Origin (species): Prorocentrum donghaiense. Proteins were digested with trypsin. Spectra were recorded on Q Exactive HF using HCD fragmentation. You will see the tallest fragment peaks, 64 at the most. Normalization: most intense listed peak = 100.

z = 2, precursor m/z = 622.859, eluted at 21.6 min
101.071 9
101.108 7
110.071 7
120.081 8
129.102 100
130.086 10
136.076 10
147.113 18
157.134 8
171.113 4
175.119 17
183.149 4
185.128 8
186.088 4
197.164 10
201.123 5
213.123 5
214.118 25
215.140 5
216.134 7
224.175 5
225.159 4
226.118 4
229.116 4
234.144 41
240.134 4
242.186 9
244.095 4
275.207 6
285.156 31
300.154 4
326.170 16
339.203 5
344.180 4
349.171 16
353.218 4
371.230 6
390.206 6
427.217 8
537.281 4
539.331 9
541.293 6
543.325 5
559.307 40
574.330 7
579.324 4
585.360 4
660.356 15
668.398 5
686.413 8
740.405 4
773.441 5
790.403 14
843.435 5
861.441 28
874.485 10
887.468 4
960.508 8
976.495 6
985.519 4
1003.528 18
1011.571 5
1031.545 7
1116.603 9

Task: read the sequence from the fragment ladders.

From precursor m/z 622.859 and charge 2+, the neutral mass comes to 1243.703 Da.

y ladder, read from the C-terminal end, beginning with water plus a proton (19.018):
y1 147.113: +128.095 = K
y2 234.144: +87.031 = S
y3 349.171: +115.027 = D
y5 559.307: +210.136 = a gap that fits L/I + P (order open)
y6 660.356: +101.049 = T
y7 773.441: +113.085 = L/I
y8 874.485: +101.044 = T
y9 1003.528: +129.043 = E
y10 1116.603: +113.075 = L/I
From the end of the y ladder to the whole peptide (MH+): 128.11 = K

b ions, from the N-terminus, starting at a proton (1.007):
b2 242.186: +241.179 = a gap that fits K + L/I (order open)
b3 371.230: +129.044 = E
b5 585.360: +214.130 = a gap that fits L/I + T (order open)
b6 686.413: +101.053 = T
b ion 1011.571: +325.158 = a gap (residues unknown)
Last b ion to MH+ minus water: 215.13 = a gap that fits K + S (order open)

That gives KLETLT{210.136}DSK; these steps do not settle the rest. I and L are not distinguished.

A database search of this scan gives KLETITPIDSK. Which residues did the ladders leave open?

PI accounts for the 210.136 gap (calc. 210.137).
The peptide's calculated mass is 1243.702 Da.

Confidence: 99%
Fragment matches:
ion	m/z
y1	147.113
y2	234.144
y3	349.171
y5	559.307
y6	660.356
y7	773.441
y8	874.485
y9	1003.528
y10	1116.603
b2	242.186
b3	371.230
b5	585.360
b6	686.413
b9	1011.571
y1-H2O	129.102
y1-NH3	130.086
y2-H2O	216.134
y5-H2O	541.293
y9-H2O	985.519
b2-H2O	224.175
b2-NH3	225.159
b3-H2O	353.218
b6-H2O	668.398
a1	101.108
internal-PID	326.170
internal-LET	344.180
internal-TPID	427.217